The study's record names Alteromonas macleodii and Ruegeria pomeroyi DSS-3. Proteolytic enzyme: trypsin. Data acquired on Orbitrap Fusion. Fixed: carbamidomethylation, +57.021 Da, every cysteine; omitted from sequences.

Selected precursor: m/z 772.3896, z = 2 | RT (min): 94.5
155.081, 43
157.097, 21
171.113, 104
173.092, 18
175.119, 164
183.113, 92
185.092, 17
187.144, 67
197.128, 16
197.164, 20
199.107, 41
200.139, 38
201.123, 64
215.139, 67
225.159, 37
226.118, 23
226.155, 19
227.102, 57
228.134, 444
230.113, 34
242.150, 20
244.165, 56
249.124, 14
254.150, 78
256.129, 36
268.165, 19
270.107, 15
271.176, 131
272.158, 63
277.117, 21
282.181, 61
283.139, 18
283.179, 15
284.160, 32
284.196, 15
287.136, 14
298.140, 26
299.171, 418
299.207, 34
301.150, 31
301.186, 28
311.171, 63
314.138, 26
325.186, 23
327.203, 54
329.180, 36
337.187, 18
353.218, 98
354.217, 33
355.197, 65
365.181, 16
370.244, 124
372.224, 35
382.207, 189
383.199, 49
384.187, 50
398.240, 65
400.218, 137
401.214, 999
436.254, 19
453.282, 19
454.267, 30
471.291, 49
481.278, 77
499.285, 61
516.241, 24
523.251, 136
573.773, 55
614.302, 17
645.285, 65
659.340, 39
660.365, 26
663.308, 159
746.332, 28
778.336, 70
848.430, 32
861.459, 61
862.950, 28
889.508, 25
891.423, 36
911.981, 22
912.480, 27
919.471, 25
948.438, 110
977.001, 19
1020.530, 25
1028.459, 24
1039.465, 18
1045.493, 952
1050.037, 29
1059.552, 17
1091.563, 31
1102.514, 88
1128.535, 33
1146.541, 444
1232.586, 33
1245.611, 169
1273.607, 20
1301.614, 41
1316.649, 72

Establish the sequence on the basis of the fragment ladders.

The uncharged mass of the precursor at m/z 772.3896 (2+) is 1542.765 Da.

y series from the C-terminal end, starting value H2O + H+ (19.018):
y1 175.119: +156.101 = R
y3 401.214: +226.095 = a mass that would fit E + P
y4 516.241: +115.027 = D
y5 663.308: +147.067 = F
y6 778.336: +115.028 = D
y7 891.423: +113.087 = L/I
y8 948.438: +57.015 = G
y9 1045.493: +97.055 = P
y10 1146.541: +101.048 = T
y11 1245.611: +99.070 = V
y12 1316.649: +71.038 = A
Going from the last y ion to the whole peptide (MH+): 227.12 = a mass that would fit A + R, or L/I + N, or Q + V

The b ladder begins at 1.007 (a proton) and is read from the N-terminus:
b(n) 228.134: +227.127 = a mass that would fit A + R, or L/I + N, or Q + V
b(n) 299.171: +71.037 = A
b(n) 398.240: +99.069 = V
b(n) 499.285: +101.045 = T

So far the sequence reads [227.127 Da]AVTPGLDFD[226.095 Da]R, with masses in place of the unread parts. Each L may be isoleucine.

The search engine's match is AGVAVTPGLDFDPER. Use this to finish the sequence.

227.127: AGV, 227.127 by calculation
226.095: PE, 226.095 by calculation
Peptide mass: 1542.768 Da (calculated).

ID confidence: secure, 99%
Marked peaks: y3 at 401.214; y9 at 1045.493; y10 at 1146.541; b3 at 228.134; b4 at 299.171; y11 at 1245.611; y1 at 175.119; y5 at 663.308; y9++ at 523.251; a4 at 271.176; a5 at 370.244; y8 at 948.438; VA internal at 171.113; VT-H2O internal at 183.113; AVT-H2O internal at 254.150; b6-H2O at 481.278; y12 at 1316.649; y6 at 778.336; VTPG internal at 355.197; b5 at 398.240; PGLDFD internal at 645.285; VT internal at 201.123; AVT internal at 272.158; b6 at 499.285; PE internal at 227.102; y10++ at 573.773; GVAV internal at 327.203; y3-NH3 at 384.187; y3-H2O at 383.199; a6 at 471.291; PG internal at 155.081; TP internal at 199.107; a3 at 200.139; TPG internal at 256.129; y7 at 891.423; y10-H2O at 1128.535; y4 at 516.241; y9-NH3 at 1028.459; GV internal at 157.097; PGL internal at 268.165; y11-H2O++ at 614.302; y2-NH3 at 287.136